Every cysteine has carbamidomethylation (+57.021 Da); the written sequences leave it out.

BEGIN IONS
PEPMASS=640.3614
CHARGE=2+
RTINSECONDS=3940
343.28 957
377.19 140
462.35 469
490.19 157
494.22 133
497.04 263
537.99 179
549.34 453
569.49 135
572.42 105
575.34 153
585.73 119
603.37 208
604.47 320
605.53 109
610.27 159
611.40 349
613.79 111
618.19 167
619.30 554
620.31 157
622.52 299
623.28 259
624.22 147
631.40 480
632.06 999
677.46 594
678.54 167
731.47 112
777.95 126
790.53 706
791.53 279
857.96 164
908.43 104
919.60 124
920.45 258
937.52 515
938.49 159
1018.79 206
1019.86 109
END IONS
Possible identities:
1) FNDIIQSLPAR[+6.0201] - 0.99
Modified residues: a heavy SILAC label on R11 | Chemical formula: C51[13C]6H92N16O17 | Theoretical neutral mass: 1278.7028 Da | Explained intensity: 38% | Bond coverage: 6 of 10 | Organism: Saccharomyces cerevisiae
Peak labels: 462.35: y4, 549.34: y5, 677.46: y6, 790.53: y7, 1018.79: y9, 377.19: b3, 490.19: b4, 603.37: b5, 731.47: b6, 575.34: a5, 631.40: p-H2O²⁺, 678.54: y6 isotope, 791.53: y7 isotope, 1019.86: y9 isotope

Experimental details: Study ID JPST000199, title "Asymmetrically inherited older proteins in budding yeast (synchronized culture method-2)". Organism of origin: Saccharomyces cerevisiae. Sample conditions: run type: fraction series; material: mother cells; time: one synchronized cell cycle from virgin G1 cells; fraction: 9. Enzyme: trypsin. Spectra were acquired on LTQ Orbitrap. Fragment m/z values are accurate only to about 0.5.